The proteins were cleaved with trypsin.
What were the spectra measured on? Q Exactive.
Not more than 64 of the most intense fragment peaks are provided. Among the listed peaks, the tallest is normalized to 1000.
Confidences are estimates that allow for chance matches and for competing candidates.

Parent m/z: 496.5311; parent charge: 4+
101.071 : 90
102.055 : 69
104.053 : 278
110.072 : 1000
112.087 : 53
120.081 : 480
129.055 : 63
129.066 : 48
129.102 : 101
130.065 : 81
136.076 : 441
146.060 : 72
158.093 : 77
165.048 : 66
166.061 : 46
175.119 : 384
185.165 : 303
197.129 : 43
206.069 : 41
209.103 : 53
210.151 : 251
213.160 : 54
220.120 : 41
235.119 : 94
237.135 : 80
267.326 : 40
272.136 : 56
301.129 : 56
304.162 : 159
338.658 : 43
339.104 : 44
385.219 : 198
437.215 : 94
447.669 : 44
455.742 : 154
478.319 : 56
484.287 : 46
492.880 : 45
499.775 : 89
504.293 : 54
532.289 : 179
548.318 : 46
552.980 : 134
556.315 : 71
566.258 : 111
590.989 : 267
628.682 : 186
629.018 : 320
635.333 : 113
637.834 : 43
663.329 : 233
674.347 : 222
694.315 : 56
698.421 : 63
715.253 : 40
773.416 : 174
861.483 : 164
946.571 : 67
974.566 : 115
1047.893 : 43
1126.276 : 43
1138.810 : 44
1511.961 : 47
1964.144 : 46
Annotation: 110.072 -> imm(H); 136.076 -> imm(Y); 175.119 -> y1; 629.018 -> y15^3+i; 185.165 -> a2; 590.989 -> y14^3; 674.347 -> y5; 385.219 -> int. IDR; 628.682 -> y15^3; 773.416 -> y6; 304.162 -> y2; 455.742 -> y7^2; 101.071 -> imm(Q); 237.135 -> int. HV; 158.093 -> y1-NH3; 102.055 -> imm(E); 272.136 -> int. DR; 301.129 -> int. YH; 213.160 -> b2; 112.087 -> imm(R-NH3); 484.287 -> b4
Putative peptide: VIDRLLSLYHVQLEER - confident, 99%
Calculated mass: 1982.0949 Da
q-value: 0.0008
Neutral mass: 1982.095 Da